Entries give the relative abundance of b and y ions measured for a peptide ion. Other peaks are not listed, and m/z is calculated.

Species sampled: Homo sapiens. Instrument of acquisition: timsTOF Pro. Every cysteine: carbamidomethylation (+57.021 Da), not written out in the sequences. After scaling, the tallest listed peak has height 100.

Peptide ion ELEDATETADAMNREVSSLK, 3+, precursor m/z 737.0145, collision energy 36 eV
[
[466.762:100] (y8^2+);
[487.203:66] (b4);
[711.356:81] (y13^2+);
[774.336:87] (b14^2+);
[775.878:86] (y14^2+);
[826.401:100] (y15^2+);
[861.920:86] (y16^2+);
[919.433:69] (y17^2+);
[983.955:81] (y18^2+);
[1249.620:73] (y11)
]

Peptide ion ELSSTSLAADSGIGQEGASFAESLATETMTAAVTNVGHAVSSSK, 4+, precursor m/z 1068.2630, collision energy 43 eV
[
[718.362:61] (b7);
[772.395:76] (y8);
[789.399:65] (b8);
[830.920:27] (y17^2+);
[945.965:96] (y19^2+);
[981.483:91] (y20^2+);
[1086.554:24] (y11);
[1119.516:100] (b12);
[1185.622:58] (y12);
[1232.600:71] (b13);
[1255.116:12] (y25^2+)
]

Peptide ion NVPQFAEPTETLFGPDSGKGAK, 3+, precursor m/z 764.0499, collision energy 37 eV
[
[275.171:100] (y3);
[547.320:35] (y6);
[657.336:26] (b6);
[662.347:21] (y7);
[752.886:53] (y15^2+);
[759.400:8] (y8);
[816.421:83] (y9);
[817.407:95] (y16^2+);
[926.460:26] (y18^2+);
[963.489:67] (y10);
[990.489:29] (y19^2+);
[1039.016:68] (y20^2+)
]

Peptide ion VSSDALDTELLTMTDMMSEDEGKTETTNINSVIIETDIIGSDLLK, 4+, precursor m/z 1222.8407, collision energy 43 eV
[
[573.288:84] (b6);
[632.361:100] (y6);
[715.411:100] (y13^2+);
[745.445:68] (y7);
[973.556:58] (y9);
[1203.647:81] (y11)
]

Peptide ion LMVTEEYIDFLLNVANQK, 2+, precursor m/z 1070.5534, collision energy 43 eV
[
[389.214:48] (y3);
[445.248:49] (b4);
[460.251:34] (y4);
[559.320:100] (y5);
[574.291:40] (b5);
[673.363:43] (y6);
[703.333:44] (b6);
[786.447:34] (y7);
[866.396:18] (b7);
[899.531:26] (y8);
[979.480:35] (b8);
[1046.599:28] (y9);
[1094.507:30] (b9);
[1161.626:34] (y10);
[1437.774:16] (y12)
]

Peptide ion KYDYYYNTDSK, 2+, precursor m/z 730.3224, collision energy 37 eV
[
[234.145:100] (y2);
[349.172:59] (y3);
[450.219:37] (y4);
[564.262:58] (y5);
[727.326:75] (y6);
[896.383:44] (b6);
[1168.479:69] (y9);
[1226.500:42] (b9);
[1331.543:35] (y10)
]